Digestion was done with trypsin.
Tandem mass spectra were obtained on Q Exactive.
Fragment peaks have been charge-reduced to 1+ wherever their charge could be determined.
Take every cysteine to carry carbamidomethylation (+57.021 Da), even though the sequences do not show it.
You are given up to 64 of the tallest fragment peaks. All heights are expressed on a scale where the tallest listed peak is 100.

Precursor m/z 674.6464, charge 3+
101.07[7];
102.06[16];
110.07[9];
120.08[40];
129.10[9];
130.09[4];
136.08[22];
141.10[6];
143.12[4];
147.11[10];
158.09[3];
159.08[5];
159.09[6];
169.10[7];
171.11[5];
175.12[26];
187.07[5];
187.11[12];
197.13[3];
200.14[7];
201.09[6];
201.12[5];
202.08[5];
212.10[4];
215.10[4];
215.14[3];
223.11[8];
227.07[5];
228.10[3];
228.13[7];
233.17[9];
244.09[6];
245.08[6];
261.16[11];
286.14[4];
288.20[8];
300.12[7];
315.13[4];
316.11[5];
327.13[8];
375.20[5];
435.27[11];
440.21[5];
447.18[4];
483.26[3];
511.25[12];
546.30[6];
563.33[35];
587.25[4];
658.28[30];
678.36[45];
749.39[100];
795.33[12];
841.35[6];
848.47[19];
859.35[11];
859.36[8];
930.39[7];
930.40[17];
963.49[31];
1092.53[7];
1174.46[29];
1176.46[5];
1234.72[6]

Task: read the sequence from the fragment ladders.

A neutral mass of 2020.917 Da follows from the precursor at m/z 674.6464 with charge 3+.

For the y series, read from the C-terminus and start from water plus a proton (19.018):
y1 175.12: +156.10 = R
y2 288.20: +113.08 = L/I
y3 435.27: +147.07 = F
y4 563.33: +128.06 = Q
y5 678.36: +115.03 = D
y6 749.39: +71.03 = A
y7 848.47: +99.08 = V
y8 963.49: +115.02 = D
y9 1092.53: +129.04 = E
Beyond the last y ion, up to the whole peptide (MH+): 929.39 = a gap that this step does not resolve

b ions, from the N-terminus, starting at a proton (1.007):
b2 169.10: +168.09 = maybe A + P; order not shown
b 511.25: +342.15 = a gap that this step does not resolve
b 658.28: +147.03 = M(+15.99)
b 859.36: +201.08 = maybe N + S; order not shown
b 930.40: +71.04 = A
b 1174.46: +244.06 = maybe D + E; order not shown

These steps get as far as [168.09][342.15]M(ox)[201.08]AEDVADQFLR, leaving the gaps open. Read L as L or I.

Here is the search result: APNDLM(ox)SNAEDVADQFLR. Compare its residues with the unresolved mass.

The gap of 168.09 is AP, calculated 168.090.
The gap of 342.15 is NDL, calculated 342.154.
The gap of 201.08 is SN, calculated 201.075.
Calculated mass 2020.916 Da; observed 2020.917 Da.

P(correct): 0.99
Peak labels: imm. Q at 101.07 | imm. E at 102.06 | imm. F at 120.08 | a2 at 141.10 | internal VA-CO at 143.12 | y1-NH3 at 158.09 | internal AD-CO at 159.08 | b2 at 169.10 | internal VA at 171.11 | y1 at 175.12 | internal AD at 187.07 | internal DV-CO at 187.11 | internal AE at 201.09 | internal SN at 202.08 | internal PN at 212.10 | internal DV at 215.10 | internal ED-H2O at 227.07 | internal FL-CO at 233.17 | internal DQ at 244.09 | internal ED at 245.08 | internal FL at 261.16 | internal DVA at 286.14 | y2 at 288.20 | internal NAE at 315.13 | internal AED at 316.11 | internal PND at 327.13 | y6++ at 375.20 | y3 at 435.27 | internal PNDL at 440.21 | a5 at 483.26 | b5 at 511.25 | y4-NH3 at 546.30 | y4 at 563.33 | internal PNDLM(ox) at 587.25 | b6 at 658.28 | y5 at 678.36 | y6 at 749.39 | b8-H2O at 841.35 | y7 at 848.47 | b8 at 859.36 | b9 at 930.40 | y8 at 963.49 | y9 at 1092.53 | b11 at 1174.46